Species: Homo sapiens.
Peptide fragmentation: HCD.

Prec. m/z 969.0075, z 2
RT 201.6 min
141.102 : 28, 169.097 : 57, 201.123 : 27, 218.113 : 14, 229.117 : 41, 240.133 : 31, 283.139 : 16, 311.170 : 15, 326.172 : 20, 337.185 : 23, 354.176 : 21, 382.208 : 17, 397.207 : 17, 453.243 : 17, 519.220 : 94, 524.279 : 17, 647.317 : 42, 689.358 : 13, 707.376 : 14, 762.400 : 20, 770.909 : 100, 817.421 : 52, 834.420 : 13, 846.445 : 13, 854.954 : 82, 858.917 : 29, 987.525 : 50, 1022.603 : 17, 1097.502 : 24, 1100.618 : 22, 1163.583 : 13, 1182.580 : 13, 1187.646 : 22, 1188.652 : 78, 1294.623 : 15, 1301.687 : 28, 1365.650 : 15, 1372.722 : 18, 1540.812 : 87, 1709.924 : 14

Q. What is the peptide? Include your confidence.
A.
- VEPAPAANSLGLGLKPGQSM [0.99]

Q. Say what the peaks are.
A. 141.102 PA-CO internal; 169.097 PA internal; 201.123 a2; 229.117 b2; 240.133 APA internal; 283.139 PGQ internal; 311.170 APAA internal; 326.172 b3; 337.185 PAPA internal; 354.176 PAAN internal; 397.207 b4; 519.220 y5; 647.317 y6; 762.400 y16-NH3++; 770.909 y16++; 817.421 y8; 846.445 y18-NH3++; 854.954 y18++; 987.525 y10; 1100.618 y11; 1187.646 y12; 1301.687 y13; 1372.722 y14; 1540.812 y16

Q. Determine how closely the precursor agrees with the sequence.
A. Calculated m/z: 969.0117; error: -4.3 ppm.

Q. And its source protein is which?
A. Histone-lysine N-methyltransferase 2D (KMT2D, O14686), residues 3141 to 3160.

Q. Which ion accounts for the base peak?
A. At m/z 770.909: y16++, corresponding to the last 16 residues (PAANSLGLGLKPGQSM), charge 2+.